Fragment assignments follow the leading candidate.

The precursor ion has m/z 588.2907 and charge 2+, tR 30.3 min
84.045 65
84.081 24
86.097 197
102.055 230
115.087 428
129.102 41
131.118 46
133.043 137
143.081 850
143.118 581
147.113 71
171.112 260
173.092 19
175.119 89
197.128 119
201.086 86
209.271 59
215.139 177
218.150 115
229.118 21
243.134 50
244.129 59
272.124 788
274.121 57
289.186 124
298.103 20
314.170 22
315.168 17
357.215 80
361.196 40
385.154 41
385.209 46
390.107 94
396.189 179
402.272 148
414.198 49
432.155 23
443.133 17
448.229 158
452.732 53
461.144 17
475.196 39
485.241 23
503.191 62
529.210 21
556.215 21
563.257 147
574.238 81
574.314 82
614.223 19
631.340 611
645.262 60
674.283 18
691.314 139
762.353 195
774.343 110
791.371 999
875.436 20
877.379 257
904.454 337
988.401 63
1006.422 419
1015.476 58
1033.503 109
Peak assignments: 791.37 is y8+, 143.08 is b2+, 272.12 is b3+, 631.34 is y7+, 115.09 is a2+, 904.45 is y9+, 102.06 is immonium E, 86.10 is immonium L/I, 396.19 is y8++, 215.14 is int. EI-CO, 402.27 is y4+, 133.04 is immonium C(cam), 289.19 is y3+, 218.15 is y2+, 774.34 is y8-NH3+, 1033.50 is y10+, 390.11 is int. C(cam)GGD, 201.09 is int. AE, 574.31 is y6+, 357.22 is a4+, 147.11 is y1+, 84.05 is immonium E-H2O, 244.13 is a3+, 274.12 is int. IC(cam), 452.73 is y9++, 243.13 is int. EI, 385.21 is b4+, 129.10 is y1-H2O+, 84.08 is immonium K-NH3, 314.17 is int. AEI, 229.12 is int. DL, 173.09 is int. AE-CO
Suggested sequence: AAEIC(cam)GGDLAAK (secure, 99%)
Modified residues: carbamidomethylation on C5; Share of listed intensity explained: 67%; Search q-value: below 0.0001; Residues the ladder does not order: G7-D8
Apparently also in the isolation window: AVEDAQDSWR/2 at m/z 588.77, with 171.11 is b2+, 175.12 is y1+, 361.20 is y2+, 448.23 is y3+, 563.26 is y4+, 691.31 is y5+, 762.35 is y6+, 877.38 is y7+, 1006.42 is y8+

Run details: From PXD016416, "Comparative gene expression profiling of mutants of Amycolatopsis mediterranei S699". Species: Amycolatopsis mediterranei S699. Sample conditions: material: cells. Cleaved with trypsin. Measured on Q Exactive.